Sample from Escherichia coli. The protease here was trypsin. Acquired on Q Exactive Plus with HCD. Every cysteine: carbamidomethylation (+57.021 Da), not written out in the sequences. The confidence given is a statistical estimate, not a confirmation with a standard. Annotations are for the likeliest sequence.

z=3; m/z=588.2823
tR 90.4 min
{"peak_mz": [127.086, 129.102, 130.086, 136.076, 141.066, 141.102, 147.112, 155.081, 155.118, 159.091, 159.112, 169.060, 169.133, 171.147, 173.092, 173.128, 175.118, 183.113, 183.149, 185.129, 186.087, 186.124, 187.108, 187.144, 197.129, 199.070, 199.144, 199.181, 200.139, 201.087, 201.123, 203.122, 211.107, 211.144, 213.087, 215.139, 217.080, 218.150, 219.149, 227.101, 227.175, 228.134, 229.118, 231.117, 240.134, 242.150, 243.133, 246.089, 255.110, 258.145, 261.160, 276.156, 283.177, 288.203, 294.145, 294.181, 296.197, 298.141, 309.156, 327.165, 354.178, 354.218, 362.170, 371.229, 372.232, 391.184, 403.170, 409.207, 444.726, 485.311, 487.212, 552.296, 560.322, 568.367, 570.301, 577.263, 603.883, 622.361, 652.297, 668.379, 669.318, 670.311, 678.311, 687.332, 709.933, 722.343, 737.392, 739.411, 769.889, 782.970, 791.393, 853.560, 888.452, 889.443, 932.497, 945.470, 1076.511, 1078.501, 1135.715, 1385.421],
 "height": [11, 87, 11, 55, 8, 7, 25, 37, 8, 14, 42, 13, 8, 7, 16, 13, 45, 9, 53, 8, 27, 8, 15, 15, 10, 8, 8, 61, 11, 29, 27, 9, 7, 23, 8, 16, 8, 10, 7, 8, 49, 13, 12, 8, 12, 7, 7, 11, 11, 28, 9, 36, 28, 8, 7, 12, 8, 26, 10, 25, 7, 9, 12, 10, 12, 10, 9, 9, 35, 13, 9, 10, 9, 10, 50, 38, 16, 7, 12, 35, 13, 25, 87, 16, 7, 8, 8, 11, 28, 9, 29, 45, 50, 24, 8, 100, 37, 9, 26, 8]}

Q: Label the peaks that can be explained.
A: y1 +K = 147.11, y2 +E = 276.16, y3 +D = 391.18, y4 +W = 577.26, y5 +T = 678.31, y6 +L = 791.39, y7 +P = 888.45, y7²⁺ = 444.73, y8 +G = 945.47, y9 +M = 1076.51, b2 +AN = 186.09, b5 +SVD = 487.21, b7 +TV = 687.33, y1-H2O = 129.10, y1-NH3 = 130.09, y2-H2O = 258.15, b2-NH3 = 169.06, b3-H2O = 255.11, b4-H2O = 354.18, b7-H2O = 669.32, b7-NH3 = 670.31, imm. W = 159.09

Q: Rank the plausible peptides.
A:
  ANSVDTVMGPLTWDEK, high, 99%

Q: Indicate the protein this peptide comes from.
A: Leu/Ile/Val-binding protein (livJ, P0AD98), residues 329 to 344 (other genes whose proteins hold it: 1).

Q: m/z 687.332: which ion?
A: m/z: 687.332 | Ion: b7 | Description: the first 7 residues (ANSVDTV), charge 1+

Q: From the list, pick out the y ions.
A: y1, y2, y3, y4, y5, y6, y7, y8 and y9.